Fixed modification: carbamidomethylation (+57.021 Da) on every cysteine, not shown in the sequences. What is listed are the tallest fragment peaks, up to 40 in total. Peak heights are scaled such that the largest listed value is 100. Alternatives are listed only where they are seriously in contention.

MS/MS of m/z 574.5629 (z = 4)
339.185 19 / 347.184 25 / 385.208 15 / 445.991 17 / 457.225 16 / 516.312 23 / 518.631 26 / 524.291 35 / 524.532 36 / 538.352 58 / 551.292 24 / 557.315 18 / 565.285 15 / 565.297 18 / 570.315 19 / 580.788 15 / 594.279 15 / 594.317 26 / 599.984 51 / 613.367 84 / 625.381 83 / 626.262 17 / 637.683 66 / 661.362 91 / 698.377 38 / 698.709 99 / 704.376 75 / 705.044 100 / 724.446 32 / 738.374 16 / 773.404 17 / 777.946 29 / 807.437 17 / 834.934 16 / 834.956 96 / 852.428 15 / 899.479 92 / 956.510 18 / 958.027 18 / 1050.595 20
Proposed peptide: ALEAIEDSKREESLVSHLLR
Match probability: 90%
Mods: none
Molecular formula: C98H167N29O34
Mass error: -0.2 ppm
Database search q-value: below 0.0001
What each peak is:
b4 385.208
y13+++ 518.631
y4 538.352
y15+++ 599.984
y5 625.381
y16+++ 637.683
y17+++ 661.362
y18+++ 704.376
y6 724.446
y14++ 834.956
y15++ 899.479

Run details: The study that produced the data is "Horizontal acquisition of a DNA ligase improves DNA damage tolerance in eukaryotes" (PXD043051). The origin of the sample is Adineta vaga. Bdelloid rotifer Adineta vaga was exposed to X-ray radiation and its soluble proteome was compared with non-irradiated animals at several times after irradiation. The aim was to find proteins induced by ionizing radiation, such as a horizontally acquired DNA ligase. Conditions of this sample: material: whole animal soluble protein extract. Proteins were digested with trypsin. The instrument used was timsTOF Pro.